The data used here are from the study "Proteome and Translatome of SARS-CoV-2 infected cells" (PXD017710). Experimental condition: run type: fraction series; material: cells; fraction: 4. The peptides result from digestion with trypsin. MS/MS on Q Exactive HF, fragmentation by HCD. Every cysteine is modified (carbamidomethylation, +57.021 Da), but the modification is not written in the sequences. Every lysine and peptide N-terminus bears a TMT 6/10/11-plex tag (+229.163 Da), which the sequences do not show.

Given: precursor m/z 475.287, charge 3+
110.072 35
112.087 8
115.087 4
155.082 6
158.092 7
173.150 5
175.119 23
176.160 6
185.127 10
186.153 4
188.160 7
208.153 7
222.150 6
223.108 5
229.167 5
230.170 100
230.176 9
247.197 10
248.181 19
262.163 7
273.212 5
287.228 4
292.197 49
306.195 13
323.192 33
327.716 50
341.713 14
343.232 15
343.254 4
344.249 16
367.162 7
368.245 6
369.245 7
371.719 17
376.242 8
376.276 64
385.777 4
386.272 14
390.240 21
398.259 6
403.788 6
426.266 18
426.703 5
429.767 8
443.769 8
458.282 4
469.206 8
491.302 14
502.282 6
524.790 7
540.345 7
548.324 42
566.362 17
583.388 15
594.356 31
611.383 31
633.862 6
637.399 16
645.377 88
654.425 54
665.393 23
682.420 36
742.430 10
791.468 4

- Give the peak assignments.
  376.276 is y1 +K | 491.302 is y2 +D | 548.324 is y3 +G | 645.377 is y4 +P | 323.192 is y4²⁺ | 742.430 is y5 +P | 371.719 is y5²⁺ | 386.272 is b1 +R | 222.150 is b2²⁺ +G | 540.345 is b3 +P | 611.383 is b4 +A | 306.195 is b4²⁺ | 682.420 is b5 +A | 341.713 is b5²⁺ | 390.240 is b6²⁺ +P | 524.790 is b9²⁺ +PGD | 426.266 is b2-NH3 | 262.163 is b3-NH3²⁺ | 594.356 is b4-NH3 | 665.393 is b5-NH3 | 583.388 is a4 | 654.425 is a5 | 155.082 is internal GP | 367.162 is internal PPGD | 112.087 is immonium R-NH3 | 230.170 is intact tag

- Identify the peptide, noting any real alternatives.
  RGPAAPPGDK (near certain, 99%)